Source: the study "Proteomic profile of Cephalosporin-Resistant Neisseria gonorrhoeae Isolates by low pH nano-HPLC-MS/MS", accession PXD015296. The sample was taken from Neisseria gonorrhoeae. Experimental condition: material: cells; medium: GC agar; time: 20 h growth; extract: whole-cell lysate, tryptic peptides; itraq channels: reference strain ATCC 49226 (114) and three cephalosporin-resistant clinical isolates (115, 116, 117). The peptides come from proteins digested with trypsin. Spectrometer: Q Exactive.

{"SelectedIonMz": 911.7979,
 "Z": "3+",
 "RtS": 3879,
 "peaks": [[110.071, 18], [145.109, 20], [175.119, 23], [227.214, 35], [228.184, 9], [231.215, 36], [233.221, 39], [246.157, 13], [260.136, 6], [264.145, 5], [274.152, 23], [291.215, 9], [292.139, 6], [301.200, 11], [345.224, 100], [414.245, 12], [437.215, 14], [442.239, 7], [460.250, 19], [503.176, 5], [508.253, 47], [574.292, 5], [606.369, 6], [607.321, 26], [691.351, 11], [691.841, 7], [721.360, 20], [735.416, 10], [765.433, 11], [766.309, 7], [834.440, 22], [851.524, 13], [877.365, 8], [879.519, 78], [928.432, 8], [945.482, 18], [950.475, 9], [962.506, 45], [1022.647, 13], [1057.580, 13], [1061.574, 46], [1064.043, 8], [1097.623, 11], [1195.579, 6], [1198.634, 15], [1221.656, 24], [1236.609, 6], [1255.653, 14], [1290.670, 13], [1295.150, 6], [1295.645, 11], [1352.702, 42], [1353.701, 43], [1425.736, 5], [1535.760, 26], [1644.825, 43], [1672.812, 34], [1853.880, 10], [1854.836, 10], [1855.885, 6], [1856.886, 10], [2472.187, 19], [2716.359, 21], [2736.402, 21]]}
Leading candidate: (+144.10)-EYAVK(+144.10)PMNC(+57.02)PGHVQIFNN(+0.98)GLR
Chance of being right: 0.99
Next best: none found
Modifications: an iTRAQ 4-plex tag on the N-terminus, an iTRAQ 4-plex tag on K5, carbamidomethylation on C9 and deamidation on N18; Formula: C115[13C]6H189N33[15N]2O33S2; Error: -1.9 ppm; Cleavages seen: 17 of 20; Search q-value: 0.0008; Protein match: Threonine--tRNA ligase (thrS, Q5F9U4); Protein positions: 325-345; Protein's organism: Neisseria gonorrhoeae; Precursor neutral mass: 2732.372 Da
Fragment assignments:
345.224	y3
879.519	b5
508.253	b3
1061.574	y9
962.506	y8
1353.701	y12 isotope
1644.825	a12
1352.702	y12
1672.812	b12
607.321	b4
1535.760	b11
1221.656	b8
175.119	y1
274.152	b1
834.440	y7
721.360	y6
145.109	cleaved tag
460.250	y4
110.071	H immonium
945.482	y8-NH3
1198.634	y10
437.215	b2
1255.653	y11
851.524	a5
246.157	a1
691.351	b9 2+
950.475	b14 2+
1064.043	y17 2+
442.239	y4-H2O
292.139	internal PGH
606.369	internal YAVK(+144.10)
574.292	y5
503.176	internal PMNC(+57.02)